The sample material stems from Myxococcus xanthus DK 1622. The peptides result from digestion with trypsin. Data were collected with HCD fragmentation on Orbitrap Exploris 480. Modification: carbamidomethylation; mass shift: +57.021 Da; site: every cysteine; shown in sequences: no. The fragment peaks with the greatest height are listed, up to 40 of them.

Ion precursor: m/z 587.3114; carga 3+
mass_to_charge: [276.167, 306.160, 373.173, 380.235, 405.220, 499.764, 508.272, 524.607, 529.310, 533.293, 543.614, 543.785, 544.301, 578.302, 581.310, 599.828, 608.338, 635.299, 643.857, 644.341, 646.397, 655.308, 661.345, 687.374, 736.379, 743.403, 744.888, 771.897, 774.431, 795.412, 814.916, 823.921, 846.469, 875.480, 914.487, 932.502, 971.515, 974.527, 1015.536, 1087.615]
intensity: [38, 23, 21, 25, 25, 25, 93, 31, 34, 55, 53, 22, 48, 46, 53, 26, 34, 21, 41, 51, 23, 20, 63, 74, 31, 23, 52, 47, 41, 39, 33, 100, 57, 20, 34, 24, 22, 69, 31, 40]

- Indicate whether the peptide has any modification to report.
  None.

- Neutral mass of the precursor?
  The calculation (m/z − 1.00728) × 3 returns 1758.912 Da.

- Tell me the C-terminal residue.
  Arginine (R)

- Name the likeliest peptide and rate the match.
  1. LGTDSAQIQAELKETR	99%

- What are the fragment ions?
  y2 276.167
precursor-H2O³⁺ 581.310
y10-NH3²⁺ 599.828
y10²⁺ 608.338
y11²⁺ 643.857
b7-H2O 655.308
y12²⁺ 687.374
y13-NH3²⁺ 736.379
y13²⁺ 744.888
y14²⁺ 795.412
y15-H2O²⁺ 814.916
y15²⁺ 823.921
y7 846.469
y8 974.527
y9 1087.615

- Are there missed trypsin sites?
  The enzyme failed to cut after K13, giving a count of 1.

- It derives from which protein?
  Tol-pal system protein YbgF (ygbF, Q1D227), residues 75 to 90.

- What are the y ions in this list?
  y2, y7, y8, y9, y10, y11, y12, y13, y14 and y15.